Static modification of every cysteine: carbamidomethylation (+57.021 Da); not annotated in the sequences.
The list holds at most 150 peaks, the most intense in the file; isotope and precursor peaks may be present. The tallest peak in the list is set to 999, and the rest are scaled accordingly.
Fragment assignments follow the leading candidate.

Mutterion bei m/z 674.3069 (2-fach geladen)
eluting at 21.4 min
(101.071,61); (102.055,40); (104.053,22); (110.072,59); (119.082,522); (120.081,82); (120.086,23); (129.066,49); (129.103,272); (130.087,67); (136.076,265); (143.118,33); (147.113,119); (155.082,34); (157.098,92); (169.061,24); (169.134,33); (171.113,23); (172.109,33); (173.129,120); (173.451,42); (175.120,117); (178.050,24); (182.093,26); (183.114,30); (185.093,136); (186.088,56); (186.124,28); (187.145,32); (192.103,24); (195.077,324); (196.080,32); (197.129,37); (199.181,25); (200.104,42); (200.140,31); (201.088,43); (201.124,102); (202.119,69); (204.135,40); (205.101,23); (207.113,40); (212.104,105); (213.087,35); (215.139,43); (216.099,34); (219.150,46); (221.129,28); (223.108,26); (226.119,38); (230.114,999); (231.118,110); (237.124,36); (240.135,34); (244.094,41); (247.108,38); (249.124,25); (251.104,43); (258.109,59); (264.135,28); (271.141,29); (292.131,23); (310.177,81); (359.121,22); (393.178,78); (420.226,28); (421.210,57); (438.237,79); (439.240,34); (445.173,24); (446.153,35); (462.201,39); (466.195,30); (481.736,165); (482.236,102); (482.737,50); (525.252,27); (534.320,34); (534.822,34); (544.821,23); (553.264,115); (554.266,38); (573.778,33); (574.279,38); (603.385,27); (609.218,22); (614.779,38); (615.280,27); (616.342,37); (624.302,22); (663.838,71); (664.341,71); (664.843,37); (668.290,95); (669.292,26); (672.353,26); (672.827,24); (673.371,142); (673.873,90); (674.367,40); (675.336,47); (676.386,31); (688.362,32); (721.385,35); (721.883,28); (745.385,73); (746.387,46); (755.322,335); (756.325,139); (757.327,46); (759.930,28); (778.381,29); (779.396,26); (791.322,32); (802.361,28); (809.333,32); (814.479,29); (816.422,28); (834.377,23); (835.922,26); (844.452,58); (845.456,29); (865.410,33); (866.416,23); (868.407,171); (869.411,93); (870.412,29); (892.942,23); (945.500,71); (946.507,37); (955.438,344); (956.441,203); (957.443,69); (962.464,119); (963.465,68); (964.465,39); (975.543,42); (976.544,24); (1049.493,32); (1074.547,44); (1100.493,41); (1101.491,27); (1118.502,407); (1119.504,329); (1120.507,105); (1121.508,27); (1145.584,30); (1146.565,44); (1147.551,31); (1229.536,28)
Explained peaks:
147.11 → y1
310.18 → y2
438.24 → y3
553.26 → y4
668.29 → y5
755.32 → y6
868.41 → y7
955.44 → y8
1118.50 → y9
230.11 → b2
393.18 → b3
129.10 → y1-H2O
130.09 → y1-NH3
420.23 → y3-H2O
421.21 → y3-NH3
1100.49 → y9-H2O
1229.54 → y10-NH3
614.78 → y10-H2O^2
212.10 → b2-H2O
213.09 → b2-NH3
462.20 → b4-H2O
202.12 → a2
173.13 → int. SL-CO
183.11 → int. SL-H2O
201.12 → int. SL
216.10 → int. DQ-CO
223.11 → int. YS-CO
244.09 → int. DQ
251.10 → int. YS
264.14 → int. QY-CO
292.13 → int. QY
359.12 → int. DDQ
446.15 → int. SDDQ
101.07 → immonium Q
136.08 → immonium Y
231.12 → b2 isotope
439.24 → y3 isotope
554.27 → y4 isotope
615.28 → y10-H2O^2 isotope
669.29 → y5 isotope
756.33 → y6 isotope
757.33 → y6 2nd isotope
869.41 → y7 isotope
870.41 → y7 2nd isotope
956.44 → y8 isotope
957.44 → y8 2nd isotope
1101.49 → y9-H2O isotope
1119.50 → y9 isotope
1120.51 → y9 2nd isotope
1121.51 → y9 3rd isotope
Best hit: TQYSLSDDQYK (confidence 99%)
PTMs: none | Molecular formula: C58H86N14O23 | Residues the ladder does not order: T1-Q2
Likely interfering peptide: QAAETVEEQALR/2 at m/z 672.84, with y1 175.12, b2 200.10, b3 271.14, y5 616.34, y6 745.39, y7 844.45, y8 945.50, y9 1074.55, y10 1145.58

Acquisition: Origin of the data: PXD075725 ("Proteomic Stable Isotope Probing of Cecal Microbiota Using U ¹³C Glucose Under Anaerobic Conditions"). Sample conditions: organism: mouse cecal microbiota; treatment: 100% U-13C glucose labelling; medium: deoxygenated M9 medium with 0.3 g/L sodium thioglycolate; setting: anaerobic incubation. The peptides come from proteins digested with trypsin. Fragmentation by HCD; spectra measured on Orbitrap Fusion Lumos.